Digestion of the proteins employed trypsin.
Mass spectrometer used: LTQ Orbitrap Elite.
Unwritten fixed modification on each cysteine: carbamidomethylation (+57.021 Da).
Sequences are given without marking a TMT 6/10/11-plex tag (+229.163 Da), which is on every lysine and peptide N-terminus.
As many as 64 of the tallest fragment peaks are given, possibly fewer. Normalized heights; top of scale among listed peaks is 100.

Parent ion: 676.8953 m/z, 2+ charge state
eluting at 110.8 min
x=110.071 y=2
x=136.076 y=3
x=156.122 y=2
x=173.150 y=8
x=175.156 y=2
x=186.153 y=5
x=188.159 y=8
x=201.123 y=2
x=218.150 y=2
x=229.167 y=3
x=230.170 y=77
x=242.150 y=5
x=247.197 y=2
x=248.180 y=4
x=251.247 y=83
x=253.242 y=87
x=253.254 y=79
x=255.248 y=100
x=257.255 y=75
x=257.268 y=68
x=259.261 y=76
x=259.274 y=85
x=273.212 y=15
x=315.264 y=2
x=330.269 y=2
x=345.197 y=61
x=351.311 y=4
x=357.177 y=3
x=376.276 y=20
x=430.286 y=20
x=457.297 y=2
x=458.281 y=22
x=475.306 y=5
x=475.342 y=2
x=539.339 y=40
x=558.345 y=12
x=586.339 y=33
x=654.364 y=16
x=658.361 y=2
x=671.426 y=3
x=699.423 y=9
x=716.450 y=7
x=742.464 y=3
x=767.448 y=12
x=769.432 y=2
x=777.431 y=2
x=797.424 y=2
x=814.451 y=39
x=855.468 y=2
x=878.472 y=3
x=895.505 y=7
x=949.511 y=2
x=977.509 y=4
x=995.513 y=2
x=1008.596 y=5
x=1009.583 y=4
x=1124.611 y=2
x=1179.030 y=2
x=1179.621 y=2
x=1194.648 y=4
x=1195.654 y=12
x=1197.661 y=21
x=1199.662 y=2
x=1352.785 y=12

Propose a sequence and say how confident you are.
DLQLDYK
P(correct): 99%

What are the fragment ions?
230.17 whole tag
345.20 b1
539.34 y2
814.45 b5
586.34 b3
458.28 b2
376.28 y1
430.29 a2
654.36 y3
767.45 y4
558.35 a3
1352.79 precursor
699.42 b4
895.51 y5
1008.60 y6
977.51 b6
136.08 Imm-Y
671.43 a4
357.18 int QLD
797.42 b5-17

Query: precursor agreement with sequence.
+0.5 ppm, based on a calculated m/z of 676.8949.

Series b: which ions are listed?
b1, b2, b3, b4, b5 and b6.